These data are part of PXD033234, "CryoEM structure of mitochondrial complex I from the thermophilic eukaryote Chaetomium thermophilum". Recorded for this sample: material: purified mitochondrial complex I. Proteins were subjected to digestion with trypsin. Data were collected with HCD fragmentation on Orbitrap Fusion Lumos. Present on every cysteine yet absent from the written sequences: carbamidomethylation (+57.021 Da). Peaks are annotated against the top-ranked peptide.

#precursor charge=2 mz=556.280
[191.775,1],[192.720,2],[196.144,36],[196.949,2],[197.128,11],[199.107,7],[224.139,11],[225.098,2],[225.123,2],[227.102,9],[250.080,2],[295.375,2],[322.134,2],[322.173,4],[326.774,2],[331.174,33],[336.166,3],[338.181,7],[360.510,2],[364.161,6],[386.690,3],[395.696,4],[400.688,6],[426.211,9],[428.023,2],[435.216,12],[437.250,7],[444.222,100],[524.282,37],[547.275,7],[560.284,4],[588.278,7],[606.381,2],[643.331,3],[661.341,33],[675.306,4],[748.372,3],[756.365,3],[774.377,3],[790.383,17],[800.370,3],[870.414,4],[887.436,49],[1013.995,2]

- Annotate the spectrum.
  {"197.128": "a2", "199.107": "internal PE-CO", "225.098": "internal HS", "225.123": "b2", "227.102": "internal PE", "322.173": "b3", "331.174": "y5^2", "338.181": "y2", "364.161": "internal PEH", "386.690": "y6-H2O^2", "395.696": "y6^2", "435.216": "y7-H2O^2", "437.250": "y3", "444.222": "y7^2", "524.282": "y4", "547.275": "p-H2O^2", "560.284": "a5", "588.278": "b5", "643.331": "y5-H2O", "661.341": "y5", "675.306": "b6", "756.365": "b7-H2O", "774.377": "b7", "790.383": "y6", "870.414": "y7-NH3", "887.436": "y7"}

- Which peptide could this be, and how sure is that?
  (pyro)-QIPEHSVYR 99%

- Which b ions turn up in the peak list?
  b2, b3, b5, b6 and b7.

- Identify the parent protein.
  NADH-ubiquinone oxidoreductase-like protein (CTHT_0029890, G0S8H4, Chaetomium thermophilum), residues 62 to 70.